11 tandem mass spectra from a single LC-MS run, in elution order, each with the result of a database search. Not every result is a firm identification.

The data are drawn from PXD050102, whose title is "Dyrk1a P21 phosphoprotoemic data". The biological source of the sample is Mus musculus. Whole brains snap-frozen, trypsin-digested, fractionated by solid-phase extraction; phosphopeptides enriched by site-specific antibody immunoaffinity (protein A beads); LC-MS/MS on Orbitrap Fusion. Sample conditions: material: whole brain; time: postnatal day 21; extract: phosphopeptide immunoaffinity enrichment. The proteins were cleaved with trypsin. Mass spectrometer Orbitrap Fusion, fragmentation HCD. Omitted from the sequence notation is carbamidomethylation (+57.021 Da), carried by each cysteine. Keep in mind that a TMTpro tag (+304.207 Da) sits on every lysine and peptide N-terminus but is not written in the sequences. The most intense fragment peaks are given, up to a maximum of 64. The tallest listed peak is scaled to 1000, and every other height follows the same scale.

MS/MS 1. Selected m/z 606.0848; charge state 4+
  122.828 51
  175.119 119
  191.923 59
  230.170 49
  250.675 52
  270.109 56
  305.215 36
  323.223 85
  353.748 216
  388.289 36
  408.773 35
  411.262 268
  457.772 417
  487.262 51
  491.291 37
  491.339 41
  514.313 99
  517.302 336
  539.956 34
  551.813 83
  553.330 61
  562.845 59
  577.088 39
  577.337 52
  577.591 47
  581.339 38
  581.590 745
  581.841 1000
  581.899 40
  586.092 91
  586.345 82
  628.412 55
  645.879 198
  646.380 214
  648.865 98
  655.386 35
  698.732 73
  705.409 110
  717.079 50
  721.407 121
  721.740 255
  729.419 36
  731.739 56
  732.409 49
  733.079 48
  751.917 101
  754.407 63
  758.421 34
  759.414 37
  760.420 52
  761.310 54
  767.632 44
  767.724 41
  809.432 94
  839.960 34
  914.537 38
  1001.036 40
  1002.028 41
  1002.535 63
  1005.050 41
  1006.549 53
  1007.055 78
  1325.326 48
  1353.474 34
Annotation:
* 175.119 = y1 +R
* 353.748 = y3++ +VK
* 411.262 = y4++ +D
* 517.302 = y6++ +PD
* 323.223 = b3++ +ALR
* 914.537 = b6 +PGD
* 457.772 = b6++
* 514.313 = b7++ +L
* 562.845 = b8++ +P
* 551.813 = y7-H3PO4++
* 648.865 = y9-H3PO4++
* 705.409 = y10-H3PO4++
* 839.960 = y13-H3PO4++
* 628.412 = b3-NH3
* 645.879 = b10-H3PO4++
* 751.917 = b12-H3PO4++
* 809.432 = b13-H3PO4++
* 581.590 = prec-H3PO4++++
* 270.109 = PGD internal
* 305.215 = intact tag
* 581.841 = prec-H3PO4++++ 13C
* 646.380 = b10-H3PO4++ 13C
Candidate: ALRPGDLPPS(+79.97)PDDVKR
How sure: 99%
Modifications: phosphorylation on S10
Calculated monoisotopic mass: 2420.3074 Da
Share of listed intensity explained: 66%
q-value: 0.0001

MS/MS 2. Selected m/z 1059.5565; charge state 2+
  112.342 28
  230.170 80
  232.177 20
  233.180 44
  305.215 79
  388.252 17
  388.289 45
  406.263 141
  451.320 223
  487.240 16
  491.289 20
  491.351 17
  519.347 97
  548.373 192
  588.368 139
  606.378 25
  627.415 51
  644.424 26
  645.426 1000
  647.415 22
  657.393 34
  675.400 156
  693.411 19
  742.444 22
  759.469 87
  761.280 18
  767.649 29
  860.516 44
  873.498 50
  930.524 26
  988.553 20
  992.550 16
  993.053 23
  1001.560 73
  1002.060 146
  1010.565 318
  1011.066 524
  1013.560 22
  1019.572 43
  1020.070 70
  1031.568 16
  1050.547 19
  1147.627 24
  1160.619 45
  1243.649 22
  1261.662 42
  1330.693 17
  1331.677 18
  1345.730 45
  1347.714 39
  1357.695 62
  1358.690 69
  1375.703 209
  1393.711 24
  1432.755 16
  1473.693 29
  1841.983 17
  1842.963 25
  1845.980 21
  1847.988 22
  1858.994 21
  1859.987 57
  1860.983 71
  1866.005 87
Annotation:
* 451.320 = y1 +K
* 548.373 = y2 +P
* 645.426 = y3 +P
* 759.469 = y4 +N
* 860.516 = y5 +T
* 1147.627 = y8 +GTE
* 1345.730 = y10 +PT
* 406.263 = b1 +T
* 519.347 = b2 +L
* 606.378 = b3 +S
* 1473.693 = b11
* 627.415 = y3-H2O
* 742.444 = y4-NH3
* 588.368 = b3-H2O
* 675.400 = b4-H3PO4
* 873.498 = b6-H3PO4
* 930.524 = b7-H3PO4
* 1031.568 = b8-H3PO4
* 1160.619 = b9-H3PO4
* 1261.662 = b10-H3PO4
* 1375.703 = b11-H3PO4
* 491.351 = a2
* 1010.565 = prec-H3PO4++
* 1050.547 = prec-H2O++
* 305.215 = intact tag
* 1011.066 = prec-H3PO4++ 13C
Candidate: TLSS(+79.97)PTGTETNPPK
How sure: 80%
Competing matches: TLS(+79.97)SPTGTETNPPK (15%)

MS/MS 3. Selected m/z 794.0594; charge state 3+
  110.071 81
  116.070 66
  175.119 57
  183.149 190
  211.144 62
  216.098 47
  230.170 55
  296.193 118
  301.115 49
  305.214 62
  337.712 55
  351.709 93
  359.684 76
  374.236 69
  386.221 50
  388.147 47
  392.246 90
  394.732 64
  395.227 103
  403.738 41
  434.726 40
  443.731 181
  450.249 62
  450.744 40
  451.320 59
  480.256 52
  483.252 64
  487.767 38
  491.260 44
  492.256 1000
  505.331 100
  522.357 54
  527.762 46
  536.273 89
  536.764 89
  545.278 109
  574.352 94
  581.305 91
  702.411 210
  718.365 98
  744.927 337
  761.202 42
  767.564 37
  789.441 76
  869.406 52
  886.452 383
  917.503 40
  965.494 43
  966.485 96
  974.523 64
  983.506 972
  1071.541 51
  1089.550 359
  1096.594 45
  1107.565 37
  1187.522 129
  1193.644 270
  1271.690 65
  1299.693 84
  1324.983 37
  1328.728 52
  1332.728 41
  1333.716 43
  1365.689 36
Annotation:
* 175.119 = y1 +R
* 480.256 = y4 +GTF
* 581.305 = y5 +T
* 718.365 = y6 +H
* 359.684 = y6++
* 886.452 = y8 +PA
* 443.731 = y8++
* 983.506 = y9 +P
* 492.256 = y9++
* 1096.594 = y10 +L
* 1193.644 = y11 +P
* 1365.689 = y13 +GD
* 392.246 = b1 +S
* 505.331 = b2 +L
* 1187.522 = b8
* 434.726 = y8-H2O++
* 965.494 = y9-H2O
* 966.485 = y9-NH3
* 483.252 = y9-H2O++
* 574.352 = b3-H3PO4
* 702.411 = b4-H3PO4
* 789.441 = b5-H3PO4
* 869.406 = b5-H2O
* 917.503 = b6-H3PO4
* 974.523 = b7-H3PO4
* 1089.550 = b8-H3PO4
* 1299.693 = b10-H3PO4
* 183.149 = PL-CO internal
* 211.144 = PL internal
* 216.098 = QS internal
* 301.115 = QGD internal
* 388.147 = SQGD internal
* 110.071 = imm H
* 305.214 = intact tag
Candidate: SLS(+79.97)QSQGDPLPPAHTGTFR
How sure: 95%
Modifications: phosphorylation on S3
Calculated monoisotopic mass: 2379.1545 Da
Share of listed intensity explained: 72%

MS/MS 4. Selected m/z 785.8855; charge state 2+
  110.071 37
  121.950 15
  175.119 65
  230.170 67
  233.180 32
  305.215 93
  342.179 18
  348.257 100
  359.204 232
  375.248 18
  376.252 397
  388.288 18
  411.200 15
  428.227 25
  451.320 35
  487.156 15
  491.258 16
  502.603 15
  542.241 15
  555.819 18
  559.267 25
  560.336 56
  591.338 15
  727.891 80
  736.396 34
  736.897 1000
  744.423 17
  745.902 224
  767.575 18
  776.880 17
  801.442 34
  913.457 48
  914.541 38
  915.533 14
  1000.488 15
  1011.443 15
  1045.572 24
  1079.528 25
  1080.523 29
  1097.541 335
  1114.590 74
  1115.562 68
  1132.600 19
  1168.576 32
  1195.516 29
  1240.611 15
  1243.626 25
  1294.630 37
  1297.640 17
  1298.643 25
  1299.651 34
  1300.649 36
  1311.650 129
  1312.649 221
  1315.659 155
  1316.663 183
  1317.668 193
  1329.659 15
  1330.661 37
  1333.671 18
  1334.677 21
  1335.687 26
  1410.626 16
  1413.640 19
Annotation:
* 175.119 = y1 +R
* 359.204 = y3 +PS
* 1011.443 = y9
* 1195.516 = y11 +PS
* 376.252 = b1 +A
* 560.336 = b3 +PS
* 744.423 = b5 +PS
* 801.442 = b6 +G
* 1045.572 = b8 +LM
* 342.179 = y3-NH3
* 428.227 = y4-H3PO4
* 559.267 = y5-H3PO4
* 913.457 = y9-H3PO4
* 1000.488 = y10-H3PO4
* 1097.541 = y11-H3PO4
* 1114.590 = b9-H3PO4
* 348.257 = a1
* 736.897 = prec-H3PO4++
* 776.880 = prec-H2O++
* 305.215 = intact tag
Candidate: APSPSGLMS(+79.97)PSR
How sure: 99%
Modifications: phosphorylation on S9
Calculated monoisotopic mass: 1569.7547 Da
Share of listed intensity explained: 55%
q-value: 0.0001

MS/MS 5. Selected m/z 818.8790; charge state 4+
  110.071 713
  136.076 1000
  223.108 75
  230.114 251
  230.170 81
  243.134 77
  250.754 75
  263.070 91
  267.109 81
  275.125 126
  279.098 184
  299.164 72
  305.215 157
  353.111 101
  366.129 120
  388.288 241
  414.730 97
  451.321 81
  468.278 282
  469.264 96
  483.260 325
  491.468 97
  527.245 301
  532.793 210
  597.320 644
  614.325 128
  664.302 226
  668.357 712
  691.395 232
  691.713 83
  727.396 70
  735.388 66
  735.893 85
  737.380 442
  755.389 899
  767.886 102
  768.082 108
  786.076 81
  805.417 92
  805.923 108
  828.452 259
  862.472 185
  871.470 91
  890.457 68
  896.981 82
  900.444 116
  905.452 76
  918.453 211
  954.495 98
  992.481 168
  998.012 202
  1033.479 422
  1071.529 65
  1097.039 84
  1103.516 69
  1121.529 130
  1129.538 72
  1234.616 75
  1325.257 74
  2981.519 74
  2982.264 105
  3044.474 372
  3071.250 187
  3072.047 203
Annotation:
* 527.245 = y4
* 664.302 = y5 +H
* 905.452 = y7 +LQ
* 992.481 = y8 +S
* 1121.529 = y9 +E
* 1234.616 = y10 +L
* 862.472 = y12++ +GK
* 468.278 = b1 +Y
* 597.320 = b2 +E
* 668.357 = b3 +A
* 755.389 = b4 +S
* 918.453 = b5 +Y
* 1033.479 = b6 +D
* 243.134 = y2-H2O
* 1103.516 = y9-H2O
* 896.981 = y13-H3PO4++
* 954.495 = y14-H3PO4++
* 998.012 = y15-H3PO4++
* 1071.529 = y16-H3PO4++
* 737.380 = b4-H2O
* 900.444 = b5-H2O
* 727.396 = a4
* 890.457 = a5
* 263.070 = DM(+15.99) internal
* 267.109 = HE internal
* 275.125 = HH internal
* 279.098 = YD internal
* 366.129 = SYD internal
* 110.071 = imm H
* 136.076 = imm Y
* 305.215 = intact tag
Candidate: YEASYDM(+15.99)SDS(+79.97)GKLESLQHHEEL
How sure: 95%
Modifications: oxidation on M7 and phosphorylation on S10
Calculated monoisotopic mass: 3271.4878 Da
Share of listed intensity explained: 65%

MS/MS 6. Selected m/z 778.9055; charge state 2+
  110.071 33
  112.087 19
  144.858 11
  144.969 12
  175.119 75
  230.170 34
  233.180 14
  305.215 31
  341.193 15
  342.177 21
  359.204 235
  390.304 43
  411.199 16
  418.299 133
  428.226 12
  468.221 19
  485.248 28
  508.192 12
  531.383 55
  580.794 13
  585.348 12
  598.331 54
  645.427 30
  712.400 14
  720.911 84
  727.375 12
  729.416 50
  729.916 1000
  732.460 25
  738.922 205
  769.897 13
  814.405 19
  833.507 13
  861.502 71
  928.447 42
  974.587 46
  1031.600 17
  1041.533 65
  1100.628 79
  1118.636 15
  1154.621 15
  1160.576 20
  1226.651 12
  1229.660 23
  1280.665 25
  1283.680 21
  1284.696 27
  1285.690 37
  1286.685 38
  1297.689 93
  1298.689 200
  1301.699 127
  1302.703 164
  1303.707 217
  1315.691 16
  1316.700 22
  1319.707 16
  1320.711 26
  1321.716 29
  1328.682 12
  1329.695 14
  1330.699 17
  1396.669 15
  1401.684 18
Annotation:
* 175.119 = y1 +R
* 359.204 = y3 +PS
* 418.299 = b1 +L
* 531.383 = b2 +I
* 645.427 = b3 +N
* 732.460 = b4 +S
* 861.502 = b5 +E
* 974.587 = b6 +L
* 1031.600 = b7 +G
* 341.193 = y3-H2O
* 342.177 = y3-NH3
* 428.226 = y4-H3PO4
* 508.192 = y4-H2O
* 485.248 = y5-H3PO4
* 598.331 = y6-H3PO4
* 727.375 = y7-H3PO4
* 814.405 = y8-H3PO4
* 928.447 = y9-H3PO4
* 1041.533 = y10-H3PO4
* 1100.628 = b8-H3PO4
* 390.304 = a1
* 833.507 = a5
* 729.916 = prec-H3PO4++
* 769.897 = prec-H2O++
* 112.087 = imm R-NH3
* 305.215 = intact tag
Candidate: LINSELGS(+79.97)PSR
How sure: 99%
Modifications: phosphorylation on S8
Calculated monoisotopic mass: 1555.7932 Da
Share of listed intensity explained: 56%
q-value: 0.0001

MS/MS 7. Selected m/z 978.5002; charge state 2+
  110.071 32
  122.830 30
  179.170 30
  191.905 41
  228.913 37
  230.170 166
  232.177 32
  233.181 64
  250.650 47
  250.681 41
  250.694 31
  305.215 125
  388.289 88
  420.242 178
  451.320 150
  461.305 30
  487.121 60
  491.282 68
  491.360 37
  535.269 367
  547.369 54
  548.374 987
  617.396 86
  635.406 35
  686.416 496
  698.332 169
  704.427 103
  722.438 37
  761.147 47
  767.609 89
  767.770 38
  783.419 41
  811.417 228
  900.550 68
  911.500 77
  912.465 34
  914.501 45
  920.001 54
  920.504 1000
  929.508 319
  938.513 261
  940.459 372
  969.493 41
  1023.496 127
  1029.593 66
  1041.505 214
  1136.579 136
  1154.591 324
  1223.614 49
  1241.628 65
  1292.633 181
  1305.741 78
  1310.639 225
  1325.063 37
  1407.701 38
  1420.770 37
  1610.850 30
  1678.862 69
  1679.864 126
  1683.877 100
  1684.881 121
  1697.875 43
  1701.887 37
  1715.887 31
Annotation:
* 451.320 = y1 +K
* 548.374 = y2 +P
* 420.242 = b1 +D
* 535.269 = b2 +D
* 698.332 = b3 +Y
* 811.417 = b4 +L
* 940.459 = b5 +E
* 1041.505 = b6 +T
* 1154.591 = b7 +L
* 1241.628 = b8 +S
* 617.396 = y3-H3PO4
* 704.427 = y4-H3PO4
* 1023.496 = b6-H2O
* 1136.579 = b7-H2O
* 1223.614 = b8-H2O
* 1310.639 = b9-H3PO4
* 1407.701 = b10-H3PO4
* 783.419 = a4
* 912.465 = a5
* 929.508 = prec-H3PO4++
* 969.493 = prec-H2O++
* 305.215 = intact tag
Candidate: DDYLETLSS(+79.97)PK
How sure: 90%
Competing matches: DDYLETLS(+79.97)SPK (10%)
Modifications: phosphorylation on S9
Calculated monoisotopic mass: 1954.9786 Da
Share of listed intensity explained: 52%
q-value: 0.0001

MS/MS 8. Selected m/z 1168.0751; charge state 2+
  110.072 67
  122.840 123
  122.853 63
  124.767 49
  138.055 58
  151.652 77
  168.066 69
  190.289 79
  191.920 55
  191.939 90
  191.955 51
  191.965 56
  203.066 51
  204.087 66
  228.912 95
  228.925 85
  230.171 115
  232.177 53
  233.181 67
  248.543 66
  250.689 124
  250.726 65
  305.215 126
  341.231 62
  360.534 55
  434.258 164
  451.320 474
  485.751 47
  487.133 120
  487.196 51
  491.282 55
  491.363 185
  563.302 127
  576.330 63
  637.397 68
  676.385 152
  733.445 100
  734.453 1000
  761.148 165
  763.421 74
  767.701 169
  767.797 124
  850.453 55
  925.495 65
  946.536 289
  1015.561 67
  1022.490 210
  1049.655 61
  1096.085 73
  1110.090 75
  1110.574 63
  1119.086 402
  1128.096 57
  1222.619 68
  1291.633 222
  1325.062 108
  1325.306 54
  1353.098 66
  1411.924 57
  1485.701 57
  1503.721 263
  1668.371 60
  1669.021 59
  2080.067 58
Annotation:
* 451.320 = y1 +K
* 637.397 = y2 +W
* 734.453 = y3 +P
* 946.536 = y5 +PD
* 1485.701 = y10
* 434.258 = b1 +E
* 563.302 = b2 +E
* 676.385 = b3 +L
* 763.421 = b4 +S
* 850.453 = b5 +S
* 1022.490 = b7 +GD
* 1222.619 = b9 +SL
* 1015.561 = y6-H3PO4
* 1291.633 = b10-H3PO4
* 1503.721 = b12-H3PO4
* 1119.086 = prec-H3PO4++
* 203.066 = DS internal
* 305.215 = intact tag
Candidate: EELSSGDSLS(+79.97)PDPWK
How sure: 98%
Modifications: phosphorylation on S10
Calculated monoisotopic mass: 2334.1278 Da
Share of listed intensity explained: 52%
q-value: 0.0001

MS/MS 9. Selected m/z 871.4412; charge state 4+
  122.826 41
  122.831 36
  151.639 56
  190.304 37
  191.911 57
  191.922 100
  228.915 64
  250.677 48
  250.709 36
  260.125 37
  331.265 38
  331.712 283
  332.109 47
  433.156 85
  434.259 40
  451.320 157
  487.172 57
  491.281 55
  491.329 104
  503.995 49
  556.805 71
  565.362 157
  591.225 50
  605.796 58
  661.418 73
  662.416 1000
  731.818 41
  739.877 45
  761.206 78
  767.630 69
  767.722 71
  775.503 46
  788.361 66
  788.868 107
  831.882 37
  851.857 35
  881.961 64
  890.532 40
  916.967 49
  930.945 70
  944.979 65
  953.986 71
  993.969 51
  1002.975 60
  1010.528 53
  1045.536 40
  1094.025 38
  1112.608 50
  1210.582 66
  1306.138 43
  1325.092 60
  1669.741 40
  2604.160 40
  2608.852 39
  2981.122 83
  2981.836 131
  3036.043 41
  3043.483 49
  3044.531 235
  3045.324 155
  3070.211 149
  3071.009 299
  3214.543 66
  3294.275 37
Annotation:
* 451.320 = y1 +K
* 565.362 = y2 +N
* 662.416 = y3 +P
* 331.712 = y3++
* 775.503 = y4 +I
* 890.532 = y5 +D
* 434.259 = b1 +E
* 731.818 = b10++
* 788.361 = b11++ +L
* 831.882 = b12++ +S
* 930.945 = b14++ +VV
* 1002.975 = b16++ +SG
* 1210.582 = b8-H3PO4
* 605.796 = b8-H3PO4++
* 881.961 = b14-H3PO4++
* 953.986 = b16-H3PO4++
* 993.969 = b16-H2O++
* 1010.528 = b17-H3PO4++
* 1094.025 = b18-H2O++
* 260.125 = SAT internal
* 332.109 = SED internal
* 433.156 = TSED internal
* 788.868 = b11++ 13C
Candidate: EVS(+79.97)SRPST(+79.97)PGLSVVSGISATSEDIPNK
How sure: 25%
Competing matches: EVSS(+79.97)RPST(+79.97)PGLSVVSGISATSEDIPNK (20%); EVSSRPS(+79.97)T(+79.97)PGLSVVSGISATSEDIPNK (15%); EVS(+79.97)SRPS(+79.97)TPGLSVVSGISATSEDIPNK (10%)

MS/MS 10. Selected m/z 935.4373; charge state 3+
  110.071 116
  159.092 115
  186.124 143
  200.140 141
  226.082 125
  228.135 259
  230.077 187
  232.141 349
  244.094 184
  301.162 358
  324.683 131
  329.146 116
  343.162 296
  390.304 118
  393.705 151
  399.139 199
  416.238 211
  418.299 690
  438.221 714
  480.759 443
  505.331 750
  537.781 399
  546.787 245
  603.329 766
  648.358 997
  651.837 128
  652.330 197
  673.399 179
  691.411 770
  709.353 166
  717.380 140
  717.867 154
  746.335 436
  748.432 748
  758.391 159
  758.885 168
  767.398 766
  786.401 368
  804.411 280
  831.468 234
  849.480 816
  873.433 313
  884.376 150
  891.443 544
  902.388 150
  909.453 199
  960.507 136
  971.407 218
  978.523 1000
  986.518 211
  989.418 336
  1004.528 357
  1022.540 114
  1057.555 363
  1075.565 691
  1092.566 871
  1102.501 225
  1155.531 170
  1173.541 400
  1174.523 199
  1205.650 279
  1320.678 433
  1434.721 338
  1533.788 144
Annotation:
* 232.141 = y2 +GR
* 399.139 = y3 +S(+79.97)
* 746.335 = y6 +PIH
* 418.299 = b1 +L
* 505.331 = b2 +S
* 691.411 = b3 +W
* 748.432 = b4 +G
* 849.480 = b5 +T
* 978.523 = b6 +E
* 1092.566 = b7 +N
* 1205.650 = b8 +L
* 1320.678 = b9 +D
* 1434.721 = b10 +N
* 1533.788 = b11 +V
* 301.162 = y3-H3PO4
* 438.221 = y4-H3PO4
* 648.358 = y6-H3PO4
* 324.683 = y6-H3PO4++
* 902.388 = y8-H3PO4
* 989.418 = y9-H3PO4
* 1102.501 = y10-H3PO4
* 1173.541 = y11-H3PO4
* 673.399 = b3-H2O
* 831.468 = b5-H2O
* 960.507 = b6-H2O
* 390.304 = a1
* 200.140 = NL-CO internal
* 226.082 = EN-H2O internal
* 228.135 = NL internal
* 230.077 = DN internal
* 244.094 = EN internal
* 329.146 = DNV internal
* 343.162 = NLD internal
* 110.071 = imm H
* 159.092 = imm W
Candidate: LSWGTENLDNVALSSS(+79.97)PIHS(+79.97)GR
How sure: 95%
Modifications: phosphorylation on S16 and phosphorylation on S20
Calculated monoisotopic mass: 2803.2904 Da
Share of listed intensity explained: 61%

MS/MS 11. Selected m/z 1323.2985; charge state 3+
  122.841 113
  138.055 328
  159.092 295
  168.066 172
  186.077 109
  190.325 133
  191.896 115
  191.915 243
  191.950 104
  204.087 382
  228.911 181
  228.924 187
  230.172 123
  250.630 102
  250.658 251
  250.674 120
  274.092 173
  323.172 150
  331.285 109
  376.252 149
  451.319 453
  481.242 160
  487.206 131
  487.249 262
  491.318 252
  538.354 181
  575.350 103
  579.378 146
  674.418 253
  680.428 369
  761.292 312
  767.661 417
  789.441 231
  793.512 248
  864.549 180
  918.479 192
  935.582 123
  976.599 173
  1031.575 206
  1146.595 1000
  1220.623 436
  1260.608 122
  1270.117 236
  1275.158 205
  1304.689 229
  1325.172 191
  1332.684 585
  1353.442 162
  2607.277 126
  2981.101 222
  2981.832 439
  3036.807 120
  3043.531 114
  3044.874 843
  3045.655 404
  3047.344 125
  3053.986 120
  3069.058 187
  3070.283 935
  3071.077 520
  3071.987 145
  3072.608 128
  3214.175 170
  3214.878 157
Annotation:
* 451.319 = y1 +K
* 579.378 = y2 +Q
* 680.428 = y3 +T
* 793.512 = y4 +L
* 864.549 = y5 +A
* 935.582 = y6 +A
* 376.252 = b1 +A
* 575.350 = b3 +QA
* 674.418 = b4 +V
* 789.441 = b5 +D
* 918.479 = b6 +E
* 1031.575 = b7 +L
* 1146.595 = b8 +D
* 1332.684 = b9 +W
* 1304.689 = a9
* 323.172 = PPQ internal
* 159.092 = imm W
Candidate: AQAVDELDWPPQAS(+79.97)PSGSSDSLGS(+79.97)GEAALTQK
How sure: 25%
Competing matches: AQAVDELDWPPQAS(+79.97)PSGSSDS(+79.97)LGSGEAALTQK (10%); AQAVDELDWPPQAS(+79.97)PSGSS(+79.97)DSLGSGEAALTQK (5%); AQAVDELDWPPQAS(+79.97)PSGS(+79.97)SDSLGSGEAALTQK (5%)